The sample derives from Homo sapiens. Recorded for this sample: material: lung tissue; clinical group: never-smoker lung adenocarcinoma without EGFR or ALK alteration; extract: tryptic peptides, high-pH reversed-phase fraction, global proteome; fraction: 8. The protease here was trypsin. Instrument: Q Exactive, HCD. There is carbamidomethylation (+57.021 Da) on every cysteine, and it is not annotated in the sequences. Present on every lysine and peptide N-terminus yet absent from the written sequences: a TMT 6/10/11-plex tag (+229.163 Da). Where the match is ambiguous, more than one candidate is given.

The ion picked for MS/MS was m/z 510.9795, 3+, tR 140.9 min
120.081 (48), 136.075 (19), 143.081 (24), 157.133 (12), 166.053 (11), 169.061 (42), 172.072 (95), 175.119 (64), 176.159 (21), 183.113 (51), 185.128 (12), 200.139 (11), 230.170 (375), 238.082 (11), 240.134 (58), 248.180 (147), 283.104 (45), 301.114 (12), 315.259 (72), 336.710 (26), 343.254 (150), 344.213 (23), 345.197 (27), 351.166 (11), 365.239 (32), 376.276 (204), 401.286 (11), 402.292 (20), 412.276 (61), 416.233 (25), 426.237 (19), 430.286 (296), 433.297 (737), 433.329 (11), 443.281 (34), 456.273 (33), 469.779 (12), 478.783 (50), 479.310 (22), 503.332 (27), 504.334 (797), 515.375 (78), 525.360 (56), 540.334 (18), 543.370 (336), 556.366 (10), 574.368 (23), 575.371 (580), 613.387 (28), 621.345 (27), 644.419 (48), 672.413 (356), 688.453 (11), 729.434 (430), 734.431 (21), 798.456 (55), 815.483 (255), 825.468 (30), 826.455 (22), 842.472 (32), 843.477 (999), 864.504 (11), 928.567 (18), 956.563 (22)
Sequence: ISIEGNIAAGK - 99%
Mods: only the fixed ones
Formula: C62[13C]8H121N15[15N]2O20
Calculated monoisotopic mass: 1529.9183 Da
Share of listed intensity explained: 85%
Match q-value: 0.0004
Source protein: Deoxycytidine kinase (DCK, P27707)
Location: 24-34
Residues the ladder does not order: none
Annotation:
120.081 48 none
136.075 19 none
143.081 24 int AA
157.133 12 int IA-CO
166.053 11 none
169.061 42 none
172.072 95 int GN
175.119 64 none
176.159 21 none
183.113 51 none
185.128 12 int IA
200.139 11 none
230.170 375 intact tag
238.082 11 none
240.134 58 none
248.180 147 none
283.104 45 int EGN-H2O
301.114 12 int EGN
315.259 72 a1
336.710 26 none
343.254 150 b1
344.213 23 none
345.197 27 none
351.166 11 none
365.239 32 none
376.276 204 y1
401.286 11 none
402.292 20 a2
412.276 61 b2-H2O
416.233 25 none
426.237 19 none
430.286 296 b2
433.297 737 y2
433.329 11 none
443.281 34 none
456.273 33 none
469.779 12 none
478.783 50 none
479.310 22 none
503.332 27 none
504.334 797 y3
515.375 78 a3
525.360 56 b3-H2O
540.334 18 none
543.370 336 b3
556.366 10 none
574.368 23 none
575.371 580 y4
613.387 28 none
621.345 27 none
644.419 48 a4
672.413 356 b4
688.453 11 y5
729.434 430 b5
734.431 21 none
798.456 55 none
815.483 255 a6
825.468 30 b6-H2O
826.455 22 b6-NH3
842.472 32 none
843.477 999 b6
864.504 11 none
928.567 18 a7
956.563 22 b7